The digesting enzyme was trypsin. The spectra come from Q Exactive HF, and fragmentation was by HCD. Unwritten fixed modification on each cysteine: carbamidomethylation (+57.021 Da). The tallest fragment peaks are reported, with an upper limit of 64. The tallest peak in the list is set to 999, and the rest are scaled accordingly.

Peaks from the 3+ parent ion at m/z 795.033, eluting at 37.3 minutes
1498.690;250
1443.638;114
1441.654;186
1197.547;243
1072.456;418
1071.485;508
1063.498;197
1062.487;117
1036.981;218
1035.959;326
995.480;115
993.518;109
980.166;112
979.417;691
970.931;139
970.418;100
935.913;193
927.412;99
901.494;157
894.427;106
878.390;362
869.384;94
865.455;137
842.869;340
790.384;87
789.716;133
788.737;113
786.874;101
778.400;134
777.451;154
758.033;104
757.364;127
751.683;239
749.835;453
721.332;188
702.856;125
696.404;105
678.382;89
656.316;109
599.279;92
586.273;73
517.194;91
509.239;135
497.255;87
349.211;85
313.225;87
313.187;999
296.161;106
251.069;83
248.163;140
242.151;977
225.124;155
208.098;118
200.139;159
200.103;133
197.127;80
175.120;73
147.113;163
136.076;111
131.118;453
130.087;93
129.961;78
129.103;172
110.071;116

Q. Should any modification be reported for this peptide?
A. Nope.

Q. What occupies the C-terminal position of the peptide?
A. It is lysine (K).

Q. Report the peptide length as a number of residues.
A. Length: 22 residues.

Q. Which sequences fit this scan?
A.
1. IQAISDAGEGPFSDTHTFCTTK [0.99]

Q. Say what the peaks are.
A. 110.071 immonium H | 129.103 y1-H2O+ | 130.087 y1-NH3+ | 147.113 y1+ | 200.103 int QA | 225.124 b2-NH3+ | 242.151 b2+ | 248.163 y2+ | 296.161 b3-NH3+ | 313.187 b3+ | 349.211 y3+ | 509.239 y4+ | 599.279 y10++ | 656.316 y5+ | 721.332 y12++ | 749.835 y13++ | 757.364 y6+ | 842.869 y15++ | 869.384 y16-H2O++ | 878.390 y16++ | 894.427 y7+ | 935.913 y17++ | 970.418 y18-H2O++ | 979.417 y18++ | 995.480 y8+ | 1035.959 y19++ | 1062.487 y20-H2O++ | 1071.485 y20++ | 1197.547 y10+ | 1441.654 y12+ | 1498.690 y13+

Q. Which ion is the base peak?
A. At m/z 313.187: b3+, corresponding to the first 3 residues (IQA), charge 1+.

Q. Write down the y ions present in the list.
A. y1, y2, y3, y4, y5, y6, y7, y8, y10, y12, y13, y15, y16, y17, y18, y19 and y20.

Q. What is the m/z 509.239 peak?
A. Identity of m/z 509.239: y4+ - the last 4 residues (CTTK), charge 1+.

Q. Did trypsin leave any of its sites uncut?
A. No, none.